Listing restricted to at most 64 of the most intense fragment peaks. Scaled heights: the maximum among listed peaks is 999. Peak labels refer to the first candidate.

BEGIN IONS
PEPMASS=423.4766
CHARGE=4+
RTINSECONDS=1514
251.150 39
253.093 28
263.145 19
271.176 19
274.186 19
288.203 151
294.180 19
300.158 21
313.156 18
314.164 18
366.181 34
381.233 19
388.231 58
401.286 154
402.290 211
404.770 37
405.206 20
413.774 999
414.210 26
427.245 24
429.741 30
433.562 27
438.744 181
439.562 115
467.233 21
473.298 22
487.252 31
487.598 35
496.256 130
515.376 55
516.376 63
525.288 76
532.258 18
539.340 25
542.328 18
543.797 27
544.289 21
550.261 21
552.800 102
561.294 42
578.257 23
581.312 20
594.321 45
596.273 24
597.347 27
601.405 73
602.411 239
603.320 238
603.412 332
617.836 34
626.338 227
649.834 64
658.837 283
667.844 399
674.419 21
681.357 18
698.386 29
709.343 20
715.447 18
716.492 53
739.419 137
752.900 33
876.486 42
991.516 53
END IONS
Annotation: y4²⁺ 263.145, y2 274.186, int GLE 300.158, y3 388.231, y7-H2O²⁺ 429.741, y7²⁺ 438.744, y8-H2O²⁺ 487.252, y8²⁺ 496.256, y4 525.288, y9-H2O²⁺ 543.797, y9-NH3²⁺ 544.289, y9²⁺ 552.800, y10-H2O²⁺ 594.321, y10²⁺ 603.320, y5 626.338, y11-H2O²⁺ 658.837, y11²⁺ 667.844, b13²⁺ 709.343, y6 739.419, y13²⁺ 752.900, y7 876.486, y8 991.516
Assignment: SVGLETLDHLTHNVR
Assignment confidence: very high, 99%
Mods: none; Precursor error: -1.5 ppm; Share of listed intensity explained: 40%; Bond coverage: 11 of 14; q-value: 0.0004; Stretches of unproven order: S1-V2, G3-L4, V14-R15

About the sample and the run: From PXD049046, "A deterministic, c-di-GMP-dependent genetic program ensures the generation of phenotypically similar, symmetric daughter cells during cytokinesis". The material is from Myxococcus xanthus. Sample conditions: material: cells; treatment: biotin 100 µM and cephalexin 35 µg/ml; time: 4 h; medium: 1% CTT liquid medium; extract: streptavidin enrichment of biotinylated proteins, on-bead tryptic digest. The digesting enzyme was trypsin. Which instrument and fragmentation? Orbitrap Exploris 480 and HCD.